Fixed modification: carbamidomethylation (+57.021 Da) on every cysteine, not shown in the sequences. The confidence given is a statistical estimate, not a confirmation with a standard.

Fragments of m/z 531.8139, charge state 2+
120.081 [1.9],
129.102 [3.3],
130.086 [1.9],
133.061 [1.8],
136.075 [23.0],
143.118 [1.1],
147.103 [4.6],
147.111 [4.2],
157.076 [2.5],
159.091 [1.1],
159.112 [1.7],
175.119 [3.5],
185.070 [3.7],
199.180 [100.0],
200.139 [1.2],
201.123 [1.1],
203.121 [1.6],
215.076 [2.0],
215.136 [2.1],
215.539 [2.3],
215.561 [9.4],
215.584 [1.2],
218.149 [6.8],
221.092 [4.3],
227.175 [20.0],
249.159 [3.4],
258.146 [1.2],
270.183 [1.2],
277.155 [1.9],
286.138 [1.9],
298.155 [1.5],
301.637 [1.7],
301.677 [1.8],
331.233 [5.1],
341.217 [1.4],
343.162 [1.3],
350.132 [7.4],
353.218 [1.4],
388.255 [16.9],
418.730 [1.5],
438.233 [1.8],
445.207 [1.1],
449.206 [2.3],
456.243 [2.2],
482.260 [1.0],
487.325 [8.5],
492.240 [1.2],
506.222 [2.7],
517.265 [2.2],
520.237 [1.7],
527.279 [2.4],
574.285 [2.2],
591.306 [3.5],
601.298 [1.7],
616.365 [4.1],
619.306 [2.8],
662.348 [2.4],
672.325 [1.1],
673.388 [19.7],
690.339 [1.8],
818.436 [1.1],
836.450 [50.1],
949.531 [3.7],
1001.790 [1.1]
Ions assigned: {"y1 +K": 147.111, "y2 +A": 218.149, "y3 +L": 331.233, "y4 +G": 388.255, "y5 +V": 487.325, "y6 +E": 616.365, "y7 +G": 673.388, "y8 +Y": 836.450, "y8(2+)": 418.730, "y9 +I": 949.531, "b2 +LI": 227.175, "y1-H2O": 129.102, "y1-NH3": 130.086, "y2-H2O": 200.139, "y2-NH3": 201.123, "y8-H2O": 818.436, "a2": 199.180, "internal YG": 221.092, "internal IY-CO": 249.159, "internal VGL": 270.183, "internal IY": 277.155, "internal GEV": 286.138, "internal VGLA": 341.217, "internal GEVG": 343.162, "internal YGE": 350.132, "internal YGEV": 449.206, "imm(Y)": 136.075}
Peptide: LIYGEVGLAK
Probability correct: 99%
Elemental formula: C50H83N11O14 | Monoisotopic mass: 1061.6121 Da | Precursor mass error: +1.1 ppm | Intensity explained: 79% | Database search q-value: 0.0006 | Source protein: Mucin-2 (Fcgbpl1, E9PVG8) | Organism: Mus musculus

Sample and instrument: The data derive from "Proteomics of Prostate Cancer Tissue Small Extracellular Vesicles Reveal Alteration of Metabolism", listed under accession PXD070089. The sample analysed here came from Mus musculus. The study compares the proteome of small extracellular vesicles isolated from orthotopic prostate tumours in nude mice with those from normal prostate tissue, to find metabolic changes linked to prostate cancer. Tumours came from implanted luciferase-labelled prostate cancer cells, and tissues were harvested after four weeks. Sample conditions: material: prostate tissue small extracellular vesicles; extract: ultracentrifugation with iodixanol density cushion. Digestion: trypsin. MS instrument: Q Exactive HF | fragmentation: HCD.